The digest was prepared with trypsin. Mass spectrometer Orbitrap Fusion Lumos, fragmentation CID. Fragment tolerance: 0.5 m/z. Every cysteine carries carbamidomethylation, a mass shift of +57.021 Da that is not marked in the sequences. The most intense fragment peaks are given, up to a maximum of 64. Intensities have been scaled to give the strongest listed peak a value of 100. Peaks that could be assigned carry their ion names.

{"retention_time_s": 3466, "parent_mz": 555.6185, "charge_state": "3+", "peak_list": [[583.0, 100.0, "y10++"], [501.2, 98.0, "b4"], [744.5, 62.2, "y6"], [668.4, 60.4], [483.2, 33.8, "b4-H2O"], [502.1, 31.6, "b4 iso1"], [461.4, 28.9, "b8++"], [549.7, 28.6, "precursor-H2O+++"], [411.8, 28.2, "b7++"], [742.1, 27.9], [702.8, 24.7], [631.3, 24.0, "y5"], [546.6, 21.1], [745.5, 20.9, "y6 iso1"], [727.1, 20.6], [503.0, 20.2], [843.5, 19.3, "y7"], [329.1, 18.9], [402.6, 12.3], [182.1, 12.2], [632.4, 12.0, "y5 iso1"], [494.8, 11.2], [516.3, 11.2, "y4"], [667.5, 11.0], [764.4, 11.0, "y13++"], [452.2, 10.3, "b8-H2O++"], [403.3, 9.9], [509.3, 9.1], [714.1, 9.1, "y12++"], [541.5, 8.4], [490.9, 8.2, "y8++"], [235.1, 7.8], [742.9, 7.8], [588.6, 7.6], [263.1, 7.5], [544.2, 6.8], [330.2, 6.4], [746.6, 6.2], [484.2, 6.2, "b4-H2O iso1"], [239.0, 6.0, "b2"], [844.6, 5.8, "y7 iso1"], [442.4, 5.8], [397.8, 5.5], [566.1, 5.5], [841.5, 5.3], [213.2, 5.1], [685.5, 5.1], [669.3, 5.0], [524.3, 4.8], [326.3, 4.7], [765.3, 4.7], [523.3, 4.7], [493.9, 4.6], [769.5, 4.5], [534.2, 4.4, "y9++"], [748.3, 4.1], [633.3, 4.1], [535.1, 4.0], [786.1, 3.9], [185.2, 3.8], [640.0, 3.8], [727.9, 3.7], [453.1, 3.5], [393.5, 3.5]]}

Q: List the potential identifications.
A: HTFDPSHVIDEVLR [99%]

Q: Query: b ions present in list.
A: b2, b4, b7 and b8.

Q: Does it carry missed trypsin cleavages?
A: Zero missed sites.

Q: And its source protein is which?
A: HAD family hydrolase (H641_09813, U1GD92), residues 86 to 99; the same sequence is also encoded elsewhere (other genes: 1).